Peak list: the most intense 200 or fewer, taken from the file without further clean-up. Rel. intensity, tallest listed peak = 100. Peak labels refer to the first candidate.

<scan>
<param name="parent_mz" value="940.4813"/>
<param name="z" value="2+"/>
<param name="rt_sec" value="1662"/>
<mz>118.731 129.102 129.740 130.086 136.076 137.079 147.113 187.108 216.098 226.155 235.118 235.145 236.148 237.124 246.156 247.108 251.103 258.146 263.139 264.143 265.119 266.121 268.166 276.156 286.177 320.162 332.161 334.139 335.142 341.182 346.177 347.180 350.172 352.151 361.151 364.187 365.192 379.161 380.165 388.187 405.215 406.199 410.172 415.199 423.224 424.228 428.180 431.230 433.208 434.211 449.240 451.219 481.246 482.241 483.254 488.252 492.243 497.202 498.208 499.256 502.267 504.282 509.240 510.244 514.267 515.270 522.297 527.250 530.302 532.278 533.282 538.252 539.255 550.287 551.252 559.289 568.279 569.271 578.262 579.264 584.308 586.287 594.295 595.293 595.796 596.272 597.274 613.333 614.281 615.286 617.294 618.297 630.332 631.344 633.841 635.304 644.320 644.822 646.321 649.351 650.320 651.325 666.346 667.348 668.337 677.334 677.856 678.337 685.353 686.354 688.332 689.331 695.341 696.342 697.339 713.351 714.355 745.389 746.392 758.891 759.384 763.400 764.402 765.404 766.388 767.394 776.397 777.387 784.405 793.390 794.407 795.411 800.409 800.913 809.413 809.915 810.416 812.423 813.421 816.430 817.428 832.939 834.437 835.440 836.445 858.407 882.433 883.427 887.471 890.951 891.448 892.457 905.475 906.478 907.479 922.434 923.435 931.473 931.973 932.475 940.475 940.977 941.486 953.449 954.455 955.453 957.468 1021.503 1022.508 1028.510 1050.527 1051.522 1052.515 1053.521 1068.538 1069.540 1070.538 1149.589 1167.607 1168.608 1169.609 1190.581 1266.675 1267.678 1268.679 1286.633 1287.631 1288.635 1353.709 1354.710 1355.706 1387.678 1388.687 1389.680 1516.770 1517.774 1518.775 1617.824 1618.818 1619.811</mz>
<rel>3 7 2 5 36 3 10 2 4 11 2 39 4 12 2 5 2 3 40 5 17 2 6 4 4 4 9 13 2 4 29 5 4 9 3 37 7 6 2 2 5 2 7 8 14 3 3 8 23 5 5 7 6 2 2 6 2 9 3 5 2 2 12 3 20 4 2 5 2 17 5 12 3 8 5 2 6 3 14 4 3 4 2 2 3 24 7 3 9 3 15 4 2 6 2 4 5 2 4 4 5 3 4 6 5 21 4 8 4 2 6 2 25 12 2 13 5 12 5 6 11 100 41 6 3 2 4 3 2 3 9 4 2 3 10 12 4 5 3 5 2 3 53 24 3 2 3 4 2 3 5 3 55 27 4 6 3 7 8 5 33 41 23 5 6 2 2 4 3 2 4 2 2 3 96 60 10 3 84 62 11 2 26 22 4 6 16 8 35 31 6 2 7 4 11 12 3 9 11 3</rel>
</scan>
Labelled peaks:
  147.113 y1 +K
  276.156 y2 +E
  423.224 y3 +F
  538.252 y4 +D
  666.346 y5 +K
  763.400 y6 +P
  834.437 y7 +A
  905.475 y8 +A
  1068.538 y9 +Y
  1167.607 y10 +V
  584.308 y10++
  1266.675 y11 +V
  633.841 y11++
  1353.709 y12 +S
  1516.770 y13 +Y
  758.891 y13++
  1617.824 y14 +T
  809.413 y14++
  890.951 y15++ +Y
  263.139 b2 +VY
  364.187 b3 +T
  527.250 b4 +Y
  614.281 b5 +S
  713.351 b6 +V
  812.423 b7 +V
  129.102 y1-H2O
  130.086 y1-NH3
  258.146 y2-H2O
  405.215 y3-H2O
  406.199 y3-NH3
  745.389 y6-H2O
  816.430 y7-H2O
  887.471 y8-H2O
  1050.527 y9-H2O
  1149.589 y10-H2O
  800.409 y14-H2O++
  882.433 y15-NH3++
  346.177 b3-H2O
  509.240 b4-H2O
  596.272 b5-H2O
  695.341 b6-H2O
  794.407 b7-H2O
  957.468 b8-H2O
  1028.510 b9-H2O
  235.145 a2
  499.256 a4
  586.287 a5
  685.353 a6
  931.473 parent-H2O++
  940.475 parent++
  187.108 internal-SV
  226.155 internal-PK
  237.124 internal-YT-CO
  247.108 internal-YT-H2O
  251.103 internal-YS
  265.119 internal-YT
  268.166 internal-SVV-H2O
  286.177 internal-SVV
  332.161 internal-YSV-H2O
  334.139 internal-TYS-H2O
  341.182 internal-PKD
  350.172 internal-YSV
  352.151 internal-TYS
  410.172 internal-YTY-H2O
  428.180 internal-YTY
  449.240 internal-YSVV
  451.219 internal-TYSV
  488.252 internal-PKDF
  617.294 internal-PKDFE
  136.076 imm(Y)
  137.079 imm(Y) iso1
  236.148 a2 iso1
  264.143 b2 iso1
  266.121 internal-YT iso1
  335.142 internal-TYS-H2O iso1
  347.180 b3-H2O iso1
  365.192 b3 iso1
  424.228 y3 iso1
  510.244 b4-H2O iso1
  539.255 y4 iso1
  597.274 b5-H2O iso1
  615.286 b5 iso1
  618.297 internal-PKDFE iso1
  686.354 a6 iso1
  696.342 b6-H2O iso1
  714.355 b6 iso1
  746.392 y6-H2O iso1
  764.402 y6 iso1
  765.404 y6 iso2
  795.411 b7-H2O iso1
  800.913 y14-H2O++ iso1
  809.915 y14++ iso1
  810.416 y14++ iso2
  813.421 b7 iso1
  817.428 y7-H2O iso1
  835.440 y7 iso1
  836.445 y7 iso2
  891.448 y15++ iso1
  906.478 y8 iso1
  907.479 y8 iso2
  931.973 parent-H2O++ iso1
  932.475 parent-H2O++ iso2
  940.977 parent++ iso1
  941.486 parent++ iso2
  1051.522 y9-H2O iso1
  1069.540 y9 iso1
  1070.538 y9 iso2
  1168.608 y10 iso1
  1169.609 y10 iso2
  1267.678 y11 iso1
  1268.679 y11 iso2
  1354.710 y12 iso1
  1355.706 y12 iso2
  1517.774 y13 iso1
  1518.775 y13 iso2
  1618.818 y14 iso1
  1619.811 y14 iso2
Best hit: VYTYSVVYAAPKDFEK [confident, 99%]
Modifications: none
Chemical formula: C90H130N18O26
Calculated monoisotopic mass: 1878.9404 Da
Precursor error: +4.1 ppm
Matched intensity: 79%
Bond coverage: 15 of 15
From protein: Transcriptional regulator (MMP1213, Q6LXY1)
Species: Methanococcus maripaludis
Residues the ladder does not order: none

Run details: The study covers Nitratidesulfovibrio vulgaris str. Hildenborough and Methanococcus maripaludis S2. Protein cleavage by trypsin. Fragmentation by HCD; spectra measured on Orbitrap Exploris 480.